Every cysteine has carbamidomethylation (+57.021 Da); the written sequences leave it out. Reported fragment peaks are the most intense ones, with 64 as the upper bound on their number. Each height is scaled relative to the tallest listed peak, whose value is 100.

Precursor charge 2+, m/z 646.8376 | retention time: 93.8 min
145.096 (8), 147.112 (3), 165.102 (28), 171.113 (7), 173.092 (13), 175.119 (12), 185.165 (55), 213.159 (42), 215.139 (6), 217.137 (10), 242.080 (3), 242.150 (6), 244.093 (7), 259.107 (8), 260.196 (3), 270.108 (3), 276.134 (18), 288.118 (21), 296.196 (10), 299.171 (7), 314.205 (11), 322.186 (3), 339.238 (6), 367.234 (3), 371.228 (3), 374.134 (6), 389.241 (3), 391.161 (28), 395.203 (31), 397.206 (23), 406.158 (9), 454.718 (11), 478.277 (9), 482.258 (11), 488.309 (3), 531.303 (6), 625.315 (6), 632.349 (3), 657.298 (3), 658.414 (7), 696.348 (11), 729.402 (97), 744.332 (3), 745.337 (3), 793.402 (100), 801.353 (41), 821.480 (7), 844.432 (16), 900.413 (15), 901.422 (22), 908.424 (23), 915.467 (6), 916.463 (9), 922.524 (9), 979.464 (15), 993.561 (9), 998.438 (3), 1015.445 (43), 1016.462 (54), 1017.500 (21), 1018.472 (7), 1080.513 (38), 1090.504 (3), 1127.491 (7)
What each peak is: 175.119: y1 | 322.186: y2 | 478.277: y4 | 625.315: y5 | 696.348: y6 | 793.402: y7 | 397.206: y7++ | 908.424: y8 | 454.718: y8++ | 979.464: y9 | 1080.513: y10 | 213.159: b2 | 314.205: b3 | 632.349: y6-CH4SO | 729.402: y7-CH4SO | 844.432: y8-CH4SO | 915.467: y9-CH4SO | 296.196: b3-H2O | 367.234: b4-H2O | 482.258: b5-H2O | 185.165: a2 | 270.108: int. TAD-H2O | 288.118: int. TAD
Likeliest peptide: VLTADPAM[Oxidation]GVFR
Certainty: 99%
Modified residues: oxidation on M8
Chemical formula: C57H93N15O17S
Calculated monoisotopic mass: 1291.6595 Da
Share of listed intensity explained: 52%
Backbone bonds with an ion: 9 of 11
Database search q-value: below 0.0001
Protein: Urocanate hydratase (hutU, Q6MJM2)
Species: Bdellovibrio bacteriovorus
Neutral mass: 1291.661 Da
Order not fixed by the main ion series: V1-L2, G9-V10
Likely interfering peptide: LGQATYAVVELK/2 at m/z 646.37, with 147.112: y1 | 171.113: b2 | 260.196: y2 | 299.171: b3 | 389.241: y3 | 488.309: y4 | 658.414: y6 | 821.480: y7 | 922.524: y8 | 993.561: y9

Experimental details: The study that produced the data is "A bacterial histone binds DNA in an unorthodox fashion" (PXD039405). Sample conditions: organism: Bdellovibrio bacteriovorus; material: cells; extract: whole cell extract; method: Q Exactive, HCD, 120 min gradient. Enzyme used for proteolysis: trypsin. Fragmentation mode: HCD.